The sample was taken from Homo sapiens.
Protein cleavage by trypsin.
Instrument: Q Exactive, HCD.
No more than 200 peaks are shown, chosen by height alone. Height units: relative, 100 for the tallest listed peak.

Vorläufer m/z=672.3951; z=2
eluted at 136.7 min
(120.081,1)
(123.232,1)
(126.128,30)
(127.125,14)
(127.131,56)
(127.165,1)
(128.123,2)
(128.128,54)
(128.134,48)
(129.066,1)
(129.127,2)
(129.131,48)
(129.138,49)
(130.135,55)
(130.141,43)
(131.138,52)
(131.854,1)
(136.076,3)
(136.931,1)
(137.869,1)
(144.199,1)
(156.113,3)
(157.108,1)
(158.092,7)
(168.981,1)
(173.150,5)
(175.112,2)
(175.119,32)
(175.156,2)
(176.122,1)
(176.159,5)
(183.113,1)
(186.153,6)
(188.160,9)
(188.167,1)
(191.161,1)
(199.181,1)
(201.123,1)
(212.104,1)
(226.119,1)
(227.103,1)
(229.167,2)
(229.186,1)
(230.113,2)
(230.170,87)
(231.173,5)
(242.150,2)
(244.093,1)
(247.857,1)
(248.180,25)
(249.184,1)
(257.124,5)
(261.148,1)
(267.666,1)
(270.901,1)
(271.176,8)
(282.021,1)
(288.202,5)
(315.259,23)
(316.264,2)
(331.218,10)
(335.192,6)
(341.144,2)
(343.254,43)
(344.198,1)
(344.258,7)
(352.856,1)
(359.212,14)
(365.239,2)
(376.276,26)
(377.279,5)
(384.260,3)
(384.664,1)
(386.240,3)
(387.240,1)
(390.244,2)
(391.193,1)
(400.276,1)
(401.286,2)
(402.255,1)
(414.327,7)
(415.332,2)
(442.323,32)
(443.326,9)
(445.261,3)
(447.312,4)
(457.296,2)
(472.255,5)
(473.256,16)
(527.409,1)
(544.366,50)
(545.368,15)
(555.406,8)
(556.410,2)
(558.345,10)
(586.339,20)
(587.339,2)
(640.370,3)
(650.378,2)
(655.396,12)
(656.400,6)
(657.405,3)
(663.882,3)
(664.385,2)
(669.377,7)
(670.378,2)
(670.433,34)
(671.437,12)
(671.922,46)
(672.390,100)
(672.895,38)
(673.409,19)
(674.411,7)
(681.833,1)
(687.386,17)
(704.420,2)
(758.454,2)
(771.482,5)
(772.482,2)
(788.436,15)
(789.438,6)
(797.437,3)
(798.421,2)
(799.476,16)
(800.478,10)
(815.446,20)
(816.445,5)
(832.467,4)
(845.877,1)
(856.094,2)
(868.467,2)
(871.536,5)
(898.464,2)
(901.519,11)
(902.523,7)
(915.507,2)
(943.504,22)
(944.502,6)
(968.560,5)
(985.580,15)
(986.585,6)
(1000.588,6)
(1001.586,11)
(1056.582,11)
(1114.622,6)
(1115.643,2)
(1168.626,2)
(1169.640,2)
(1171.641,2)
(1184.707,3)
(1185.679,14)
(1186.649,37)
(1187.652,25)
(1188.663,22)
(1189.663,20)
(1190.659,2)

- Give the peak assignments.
  y1 (175.12) | y2 (288.20) | y3 (401.29) | y6 (758.45) | y7 (871.54) | y8 (985.58) | b1 (359.21) | b2 (473.26) | b3 (586.34) | b4 (687.39) | b5 (815.45) | b6 (943.50) | b7 (1056.58) | y1-18 (157.11) | y1-17 (158.09) | y2-17 (271.18) | y3-17 (384.26) | y8-17 (968.56) | b4-18 (669.38) | b5-18 (797.44) | b5-17 (798.42) | a1 (331.22) | a2 (445.26) | a3 (558.35) | a6 (915.51) | prec-17^2+ (663.88) | intact tag (230.17) | tag reporter (126.13) | tag reporter (127.13) | tag reporter (127.13) | tag reporter (128.12) | tag reporter (128.13) | tag reporter (128.13) | tag reporter (129.13) | tag reporter (129.13) | tag reporter (129.14) | tag reporter (130.14) | tag reporter (130.14) | tag reporter (131.14) | y1 isotope (176.12) | intact tag isotope (231.17) | b3 isotope (587.34) | prec-17^2+ isotope (664.39) | b4-18 isotope (670.38) | b5 isotope (816.45) | b6 isotope (944.50) | y8 isotope (986.59)

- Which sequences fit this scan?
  {"[+229.1629]-ENLTQQLLR": 0.99}
Likely interfering peptide: [+229.1629]-LVIDEPAK[+229.1629] (2+), giving y1 (376.28) | b2 (442.32) | y2 (447.31) | y3 (544.37) | b3 (555.41) | b4 (670.43) | y4 (673.41) | y5 (788.44) | b5 (799.48) | y6 (901.52) | y7 (1000.59)